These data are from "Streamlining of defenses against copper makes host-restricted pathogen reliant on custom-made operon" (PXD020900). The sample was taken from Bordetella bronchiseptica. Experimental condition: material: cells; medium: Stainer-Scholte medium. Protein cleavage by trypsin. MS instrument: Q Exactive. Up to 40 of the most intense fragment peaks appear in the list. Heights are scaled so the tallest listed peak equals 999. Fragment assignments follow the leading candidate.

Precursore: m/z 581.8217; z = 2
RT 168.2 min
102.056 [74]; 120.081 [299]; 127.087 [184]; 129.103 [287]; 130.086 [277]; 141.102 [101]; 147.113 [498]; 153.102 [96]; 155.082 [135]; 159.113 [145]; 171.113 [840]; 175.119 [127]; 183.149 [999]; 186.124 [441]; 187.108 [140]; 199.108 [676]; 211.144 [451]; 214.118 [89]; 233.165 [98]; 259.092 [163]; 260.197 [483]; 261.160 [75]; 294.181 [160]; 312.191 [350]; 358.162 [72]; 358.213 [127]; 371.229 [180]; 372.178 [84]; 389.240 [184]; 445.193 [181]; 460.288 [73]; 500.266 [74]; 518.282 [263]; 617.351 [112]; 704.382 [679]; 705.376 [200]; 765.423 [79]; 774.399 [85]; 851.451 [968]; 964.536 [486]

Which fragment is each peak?
183.149 internal PL-CO | 851.451 y(7) | 171.113 a(2) | 704.382 y(6) | 199.108 b(2) | 147.113 y(1) | 964.536 y(8) | 260.197 y(2) | 211.144 internal PL | 312.191 b(3) | 120.081 imm. F | 129.103 y(1)-H2O | 130.086 y(1)-NH3 | 518.282 y(4) | 389.240 y(3) | 445.193 internal SVEE | 371.229 y(3)-H2O | 259.092 internal EE | 294.181 b(3)-H2O | 159.113 internal SV-CO | 187.108 internal SV | 358.213 internal PLF | 617.351 y(5) | 233.165 internal LF-CO | 774.399 b(7) | 372.178 internal EEL | 261.160 internal LF | 102.056 imm. E | 358.162 internal VEE

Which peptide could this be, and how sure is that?
* TPLFSVEELK: secure

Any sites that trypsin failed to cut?
No missed sites.